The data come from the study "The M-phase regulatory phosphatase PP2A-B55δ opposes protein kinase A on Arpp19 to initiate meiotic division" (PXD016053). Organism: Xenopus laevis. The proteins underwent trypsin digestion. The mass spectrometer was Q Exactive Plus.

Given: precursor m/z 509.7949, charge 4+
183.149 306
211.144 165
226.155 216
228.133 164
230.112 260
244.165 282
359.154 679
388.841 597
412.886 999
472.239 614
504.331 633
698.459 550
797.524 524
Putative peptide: TQELINLCNPIVTKPKPK
Confidence: fairly high, 90%
Runners-up: none found
Chemical formula: C91H158N24O26S; Theoretical neutral mass: 2035.1500 Da; Share of listed intensity explained: 73%; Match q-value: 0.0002; Neutral mass: 2035.150 Da; Stretches of unproven order: T1-Q2, I5-N9, P10-I11, T13-K16, P17-K18
Peaks accounted for: 359.154 b3, 504.331 y9++, 472.239 b4, 698.459 y6, 797.524 y7, 183.149 int(PI-CO), 244.165 y2, 230.112 b2, 226.155 y2-H2O, 211.144 int(PI), 228.133 int(IN)